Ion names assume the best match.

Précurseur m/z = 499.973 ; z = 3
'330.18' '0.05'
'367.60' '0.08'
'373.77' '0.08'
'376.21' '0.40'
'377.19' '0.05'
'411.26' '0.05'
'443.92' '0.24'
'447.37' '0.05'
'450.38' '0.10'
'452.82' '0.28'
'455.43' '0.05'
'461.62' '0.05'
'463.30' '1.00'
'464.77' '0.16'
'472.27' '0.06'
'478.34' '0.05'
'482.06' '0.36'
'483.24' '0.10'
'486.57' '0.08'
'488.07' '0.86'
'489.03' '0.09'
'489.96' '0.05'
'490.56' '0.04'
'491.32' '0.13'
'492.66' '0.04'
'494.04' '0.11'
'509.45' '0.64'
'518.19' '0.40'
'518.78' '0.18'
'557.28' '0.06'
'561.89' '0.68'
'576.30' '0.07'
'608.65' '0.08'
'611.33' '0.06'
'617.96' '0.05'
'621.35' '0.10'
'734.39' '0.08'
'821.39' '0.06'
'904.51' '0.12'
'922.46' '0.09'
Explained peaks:
330.18 y4-H2O++
367.60 b4++
373.77 y5-H2O++
376.21 y1
377.19 y1 isotope
411.26 b5++
452.82 b6-H2O++
463.30 y2
494.04 prec-H2O+++
509.45 b7-H2O++
518.19 b7++
561.89 b8++
576.30 y3
621.35 b3
734.39 b4
821.39 b5
904.51 b6-H2O
922.46 b6
Likeliest peptide: (tmt)-YEVISTLSK(tmt) - 0.99
Modified residues: a TMT 6/10/11-plex tag on the N-terminus and a TMT 6/10/11-plex tag on K9
Molecular formula: C63[13C]8H118N12[15N]2O20
Explained intensity: 59%
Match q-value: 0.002
Source protein: Protein translocase subunit SecA (secA, Q8X996)
Residues the ladder does not order: Y1-V3

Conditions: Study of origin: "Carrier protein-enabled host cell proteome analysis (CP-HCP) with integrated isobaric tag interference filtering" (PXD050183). Sample: Escherichia coli. Sample details: strain: DH5-alpha; material: cell lysate digest; medium: LB broth. Peptides were produced with trypsin as the protease. MS2 spectra: CID, acquired on Orbitrap Fusion. Expect fragment mass errors of up to 0.5 m/z.